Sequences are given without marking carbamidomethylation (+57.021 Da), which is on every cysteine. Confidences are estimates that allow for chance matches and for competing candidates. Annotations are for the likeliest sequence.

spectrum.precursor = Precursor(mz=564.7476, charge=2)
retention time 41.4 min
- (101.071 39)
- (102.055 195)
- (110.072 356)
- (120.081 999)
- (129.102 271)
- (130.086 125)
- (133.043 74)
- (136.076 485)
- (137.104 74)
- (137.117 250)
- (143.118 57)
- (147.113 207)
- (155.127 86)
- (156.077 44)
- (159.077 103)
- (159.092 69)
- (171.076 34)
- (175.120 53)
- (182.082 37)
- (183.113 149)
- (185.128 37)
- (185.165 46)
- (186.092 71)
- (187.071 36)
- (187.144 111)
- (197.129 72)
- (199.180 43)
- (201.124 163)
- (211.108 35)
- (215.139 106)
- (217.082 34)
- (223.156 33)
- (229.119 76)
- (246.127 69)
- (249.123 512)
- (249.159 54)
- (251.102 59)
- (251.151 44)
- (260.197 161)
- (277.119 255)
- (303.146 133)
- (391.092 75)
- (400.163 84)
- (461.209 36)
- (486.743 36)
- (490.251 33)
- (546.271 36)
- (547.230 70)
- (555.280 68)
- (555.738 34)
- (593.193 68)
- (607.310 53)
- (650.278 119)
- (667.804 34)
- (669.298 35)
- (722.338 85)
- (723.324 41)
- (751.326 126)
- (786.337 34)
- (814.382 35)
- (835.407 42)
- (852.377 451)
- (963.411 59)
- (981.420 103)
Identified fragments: 147.113 [y1 +K] | 260.197 [y2 +I] | 490.251 [y4 +DD] | 650.278 [y5 +C] | 751.326 [y6 +T] | 852.377 [y7 +T] | 981.420 [y8 +E] | 277.119 [b2 +FE] | 129.102 [y1-H2O] | 130.086 [y1-NH3] | 963.411 [y8-H2O] | 249.123 [a2] | 555.738 [p-H2O^2+] | 201.124 [DI-CO internal] | 229.119 [DI internal] | 391.092 [CDD internal] | 102.055 [imm(E)] | 120.081 [imm(F)] | 133.043 [imm(C(cam))]
Assignment: FETTCDDIK 99%
Chemical formula: C47H73N11O19S
Theoretical neutral mass: 1127.4805 Da
Precursor error: +0.1 ppm
Protein: Rab GDP dissociation inhibitor beta (GDI2, P50395)
Species: Homo sapiens
Order taken from the database: none

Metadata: The sample is from Homo sapiens. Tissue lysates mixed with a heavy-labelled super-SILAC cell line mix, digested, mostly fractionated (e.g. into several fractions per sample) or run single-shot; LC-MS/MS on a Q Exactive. MS2 fragmentation method: HCD.